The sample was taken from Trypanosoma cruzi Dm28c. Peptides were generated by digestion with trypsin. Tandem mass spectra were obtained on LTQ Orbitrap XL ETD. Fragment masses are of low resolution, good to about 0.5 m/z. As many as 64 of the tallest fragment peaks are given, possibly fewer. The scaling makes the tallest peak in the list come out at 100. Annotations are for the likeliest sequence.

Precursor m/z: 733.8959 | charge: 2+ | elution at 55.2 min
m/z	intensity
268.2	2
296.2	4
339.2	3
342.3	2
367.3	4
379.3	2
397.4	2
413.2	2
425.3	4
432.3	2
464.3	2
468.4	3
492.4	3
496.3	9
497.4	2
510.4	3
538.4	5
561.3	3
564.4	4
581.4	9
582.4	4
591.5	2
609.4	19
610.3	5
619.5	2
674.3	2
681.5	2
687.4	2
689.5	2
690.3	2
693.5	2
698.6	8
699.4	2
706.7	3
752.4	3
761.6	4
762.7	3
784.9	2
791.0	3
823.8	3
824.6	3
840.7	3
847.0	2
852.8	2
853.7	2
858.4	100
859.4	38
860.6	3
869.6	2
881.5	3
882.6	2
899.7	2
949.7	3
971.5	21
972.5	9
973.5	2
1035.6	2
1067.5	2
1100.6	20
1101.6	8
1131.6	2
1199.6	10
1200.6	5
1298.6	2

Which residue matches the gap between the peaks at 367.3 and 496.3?
The spacing of 129.0 matches glutamate (E), whose residue mass is 129.0.

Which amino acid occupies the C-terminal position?
R, arginine.

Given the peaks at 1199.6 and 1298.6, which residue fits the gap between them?
The residue mass of valine (V) is 99.1, which matches the gap of 99.0.

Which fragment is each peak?
y4 = 432.3, y5 +E = 561.3, y6 +L = 674.3, y8 +PS = 858.4, y9 +L = 971.5, y10 +E = 1100.6, y11 +V = 1199.6, y12 +V = 1298.6, y13²⁺ +P = 698.6, b3 +APV = 268.2, b4 +V = 367.3, b5 +E = 496.3, b6 +L = 609.4, b10 = 1035.6, a4 = 339.2, a5 = 468.4, a6 = 581.4, b5 13C = 497.4, b6 13C = 610.3, y8 13C = 859.4, y9 13C = 972.5, y10 13C = 1101.6, y11 13C = 1200.6

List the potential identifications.
APVVELPSLEEAGR (prob. 0.99)

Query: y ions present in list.
y4, y5, y6, y8, y9, y10, y11, y12 and y13.

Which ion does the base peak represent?
At m/z 858.4: y8, corresponding to the last 8 residues (PSLEEAGR), charge 1+.

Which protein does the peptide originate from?
3-hydroxy-3-methylglutaryl coenzyme A reductase (TCDM_02105, V5B780), residues 157 to 170.

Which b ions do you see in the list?
b3, b4, b5, b6 and b10.